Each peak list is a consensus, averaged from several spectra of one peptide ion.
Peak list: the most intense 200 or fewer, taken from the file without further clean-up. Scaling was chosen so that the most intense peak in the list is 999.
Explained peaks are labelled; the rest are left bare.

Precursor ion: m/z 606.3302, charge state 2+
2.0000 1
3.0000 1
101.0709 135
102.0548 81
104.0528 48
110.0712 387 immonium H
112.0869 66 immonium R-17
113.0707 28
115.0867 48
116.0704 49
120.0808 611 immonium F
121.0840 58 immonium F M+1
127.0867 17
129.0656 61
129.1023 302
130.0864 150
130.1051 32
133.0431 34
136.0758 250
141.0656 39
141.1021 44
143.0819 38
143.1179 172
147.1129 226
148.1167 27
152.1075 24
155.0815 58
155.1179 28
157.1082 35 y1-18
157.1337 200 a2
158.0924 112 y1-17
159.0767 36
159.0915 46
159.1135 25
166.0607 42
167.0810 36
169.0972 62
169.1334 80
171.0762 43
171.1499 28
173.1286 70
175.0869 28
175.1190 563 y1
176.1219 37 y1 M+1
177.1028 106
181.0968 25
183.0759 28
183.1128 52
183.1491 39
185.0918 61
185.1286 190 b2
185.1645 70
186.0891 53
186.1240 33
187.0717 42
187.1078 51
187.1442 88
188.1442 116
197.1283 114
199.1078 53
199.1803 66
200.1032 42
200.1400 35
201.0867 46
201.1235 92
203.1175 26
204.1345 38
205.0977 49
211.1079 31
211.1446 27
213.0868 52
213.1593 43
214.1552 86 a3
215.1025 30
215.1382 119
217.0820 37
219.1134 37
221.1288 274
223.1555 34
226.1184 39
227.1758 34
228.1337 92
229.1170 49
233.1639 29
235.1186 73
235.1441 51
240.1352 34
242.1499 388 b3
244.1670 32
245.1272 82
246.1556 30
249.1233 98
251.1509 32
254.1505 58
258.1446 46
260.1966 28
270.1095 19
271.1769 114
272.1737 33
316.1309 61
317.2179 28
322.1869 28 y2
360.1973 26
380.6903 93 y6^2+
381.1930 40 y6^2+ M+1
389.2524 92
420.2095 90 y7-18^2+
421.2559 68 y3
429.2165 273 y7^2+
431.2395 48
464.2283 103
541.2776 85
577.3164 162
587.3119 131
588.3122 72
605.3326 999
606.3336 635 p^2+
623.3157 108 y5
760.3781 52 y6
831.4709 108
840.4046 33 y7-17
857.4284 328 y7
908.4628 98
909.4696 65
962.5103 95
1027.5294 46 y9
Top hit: ALGLPHSDVFR - almost certain, 99%
Modifications: none
Monoisotopic mass: 1210.6459 Da
Organism: Escherichia coli
Order not fixed by the main ion series: A1-L2, S7-D8

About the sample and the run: The biological material was derived from Escherichia coli. Ion dissociation was performed by HCD.